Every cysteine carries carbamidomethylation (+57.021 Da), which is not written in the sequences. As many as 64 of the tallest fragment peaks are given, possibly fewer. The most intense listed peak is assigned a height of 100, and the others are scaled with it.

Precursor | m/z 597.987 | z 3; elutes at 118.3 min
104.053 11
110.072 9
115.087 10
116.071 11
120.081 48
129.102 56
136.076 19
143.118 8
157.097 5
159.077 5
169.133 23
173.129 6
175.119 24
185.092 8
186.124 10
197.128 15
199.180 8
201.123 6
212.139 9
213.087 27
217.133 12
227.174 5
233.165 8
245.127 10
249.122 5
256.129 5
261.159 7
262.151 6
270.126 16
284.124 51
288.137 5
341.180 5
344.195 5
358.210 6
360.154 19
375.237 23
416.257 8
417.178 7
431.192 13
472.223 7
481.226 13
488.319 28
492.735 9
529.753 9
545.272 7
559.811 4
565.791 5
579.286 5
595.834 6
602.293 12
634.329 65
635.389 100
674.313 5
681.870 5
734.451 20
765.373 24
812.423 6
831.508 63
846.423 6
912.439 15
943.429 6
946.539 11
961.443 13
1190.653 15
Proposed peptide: [+27.9949]-KMEGKPFDPVFILSR
Posterior probability: 0.85
Other possibilities: other (confidence 0.15)
Modified residues: formylation on the N-terminus
Formula: C83H130N20O22S
Intensity explained: 69%
Bond coverage: 12 of 14
Protein match: Cytochrome P450 2F2 (Cyp2f2, P33267)
Order not fixed by the main ion series: G4-K5, P6-F7
Ions assigned:
104.053  imm. M
120.081  imm. F
129.102  a(1)
157.097  b(1)
169.133  int PV-CO
173.129  int LS-CO
175.119  y(1)
185.092  int DP-CO
186.124  int GK
197.128  int PV
199.180  int IL-CO
201.123  int LS
213.087  int DP
227.174  int IL
233.165  int FI-CO
245.127  y(2)-NH3
261.159  int FI
262.151  y(2)
270.126  b(2)-H2O
288.137  b(2)
344.195  int PVF
358.210  y(3)-NH3
360.154  int PFD
375.237  y(3)
416.257  y(7)^2
417.178  b(3)
472.223  b(8)-H2O^2
481.226  b(8)^2
488.319  y(4)
529.753  b(9)^2
579.286  b(10)^2
595.834  y(10)^2
602.293  b(5)
635.389  y(5)
734.451  y(6)
831.508  y(7)
846.423  b(7)
943.429  b(8)-H2O
946.539  y(8)
961.443  b(8)
1190.653  y(10)

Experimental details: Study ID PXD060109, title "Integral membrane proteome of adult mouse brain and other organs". Taxon: Mus musculus. Conditions of this sample: genotype: wild type; material: lung; extract: integral membrane fraction (carbonate-extracted); time: adult. Digestion: trypsin.